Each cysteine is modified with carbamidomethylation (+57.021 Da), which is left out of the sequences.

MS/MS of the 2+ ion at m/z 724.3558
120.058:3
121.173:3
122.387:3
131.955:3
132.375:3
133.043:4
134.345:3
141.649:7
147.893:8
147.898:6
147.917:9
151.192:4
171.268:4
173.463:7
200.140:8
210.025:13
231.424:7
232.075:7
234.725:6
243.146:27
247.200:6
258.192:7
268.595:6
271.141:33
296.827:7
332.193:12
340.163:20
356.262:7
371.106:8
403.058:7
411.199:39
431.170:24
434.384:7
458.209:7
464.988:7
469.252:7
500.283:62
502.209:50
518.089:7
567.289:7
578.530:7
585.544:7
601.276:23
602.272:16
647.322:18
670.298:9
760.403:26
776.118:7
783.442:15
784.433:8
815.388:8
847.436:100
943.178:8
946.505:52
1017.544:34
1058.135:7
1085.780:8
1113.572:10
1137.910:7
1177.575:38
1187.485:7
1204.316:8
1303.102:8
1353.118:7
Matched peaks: 332.193 is y3 +NAK, 500.283 is y5 +PA, 647.322 is y6 +M[+15.9949], 760.403 is y7 +L, 847.436 is y8 +S, 946.505 is y9 +V, 1017.544 is y10 +A, 1177.575 is y11 +C, 271.141 is b3 +[+43.0058]-GGI, 431.170 is b4 +C, 502.209 is b5 +A, 601.276 is b6 +V, 200.140 is y2-H2O, 783.442 is y8-CH4SO, 1113.572 is y11-CH4SO, 670.298 is b7-H2O, 243.146 is a3, 232.075 is int CA, 133.043 is immonium C(cam)
Hits:
1. [+43.0058]-GGICAVSLM[+15.9949]PANAK | 45%
2. [+43.0058]-GGICAVSIM[+15.9949]PANAK | 45%
The sequence fits with Ile and with Leu.
Measured neutral mass: 1446.697 Da

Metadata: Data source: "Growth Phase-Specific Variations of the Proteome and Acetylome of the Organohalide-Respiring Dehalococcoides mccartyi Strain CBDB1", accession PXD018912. Source organism: Dehalococcoides mccartyi CBDB1. The study examines how the proteome and the lysine acetylome of the organohalide-respiring bacterium Dehalococcoides mccartyi strain CBDB1 change across growth phases when it grows on 1,2,3-trichlorobenzene. Triplicate cultures were harvested in exponential and stationary phase. A second experiment also covered the inoculum and a control culture without electron acceptor, alongside transcript quantification of reductive dehalogenase genes. Sample conditions: strain: CBDB1; material: cells; medium: carbonate-buffered synthetic medium with acetate, hydrogen and 1,2,3-trichlorobenzene. The protease here was trypsin.